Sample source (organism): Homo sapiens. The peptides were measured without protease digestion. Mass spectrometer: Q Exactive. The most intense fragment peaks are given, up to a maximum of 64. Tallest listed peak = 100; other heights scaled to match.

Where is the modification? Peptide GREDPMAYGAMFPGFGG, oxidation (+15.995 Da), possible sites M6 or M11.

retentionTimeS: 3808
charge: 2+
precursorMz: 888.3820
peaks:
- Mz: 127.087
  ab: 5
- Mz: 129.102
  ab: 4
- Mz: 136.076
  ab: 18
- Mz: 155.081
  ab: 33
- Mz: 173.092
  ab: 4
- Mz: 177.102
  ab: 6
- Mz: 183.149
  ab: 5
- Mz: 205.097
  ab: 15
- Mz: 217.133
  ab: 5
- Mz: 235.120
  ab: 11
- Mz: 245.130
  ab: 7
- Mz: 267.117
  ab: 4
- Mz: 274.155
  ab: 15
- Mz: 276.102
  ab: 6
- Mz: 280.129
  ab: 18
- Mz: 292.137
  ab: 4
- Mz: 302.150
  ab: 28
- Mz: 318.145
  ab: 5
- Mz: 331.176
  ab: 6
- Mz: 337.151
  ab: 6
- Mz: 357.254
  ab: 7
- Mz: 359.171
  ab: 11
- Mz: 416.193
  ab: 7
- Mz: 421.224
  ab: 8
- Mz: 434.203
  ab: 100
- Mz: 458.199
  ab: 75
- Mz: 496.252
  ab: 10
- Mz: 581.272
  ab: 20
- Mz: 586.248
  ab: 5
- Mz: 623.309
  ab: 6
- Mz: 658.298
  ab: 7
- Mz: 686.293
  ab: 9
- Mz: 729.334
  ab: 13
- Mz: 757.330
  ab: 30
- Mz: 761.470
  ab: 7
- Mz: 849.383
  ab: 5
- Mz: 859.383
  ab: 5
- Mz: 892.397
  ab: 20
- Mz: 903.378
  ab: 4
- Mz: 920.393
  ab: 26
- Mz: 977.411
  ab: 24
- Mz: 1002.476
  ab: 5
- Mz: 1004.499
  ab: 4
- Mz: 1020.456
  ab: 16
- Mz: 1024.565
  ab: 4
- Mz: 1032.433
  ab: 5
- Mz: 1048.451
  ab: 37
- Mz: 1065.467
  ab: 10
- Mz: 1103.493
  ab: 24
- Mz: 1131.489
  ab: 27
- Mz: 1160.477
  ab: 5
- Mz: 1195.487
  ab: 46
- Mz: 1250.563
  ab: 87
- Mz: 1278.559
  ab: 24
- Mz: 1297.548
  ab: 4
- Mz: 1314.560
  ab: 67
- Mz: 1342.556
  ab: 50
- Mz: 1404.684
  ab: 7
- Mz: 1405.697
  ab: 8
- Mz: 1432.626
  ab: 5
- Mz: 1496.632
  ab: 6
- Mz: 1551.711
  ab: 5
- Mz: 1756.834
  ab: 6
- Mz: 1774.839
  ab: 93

Assigned site M11: GREDPMAYGAM(ox)FPGFGG. Putting the modification on M11 matches b7 at 757.330, b8 at 920.393 and b10 at 1048.451; putting it on M6 does not.

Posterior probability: 99%
Fragment annotation: y5 (434.203), b4 (458.199), a12 (1314.560), b12 (1342.556), b11 (1195.487), b10 (1048.451), PG internal (155.081), b7 (757.330), FPG internal (302.150), b11-CH4SO (1131.489), b8 (920.393), b9 (977.411), b12-CH4SO (1278.559), a8 (892.397), y6 (581.272), y3 (280.129), imm Y (136.076), a10 (1020.456), GF internal (205.097), a7 (729.334), PGFG internal (359.171), b6 (686.293), FP internal (245.130), a6 (658.298), GF-CO internal (177.102), b14 (1496.632), y4 (337.151), GAM(ox) internal (276.102), PG-CO internal (127.087), b14-CH4SO (1432.626), FP-CO internal (217.133)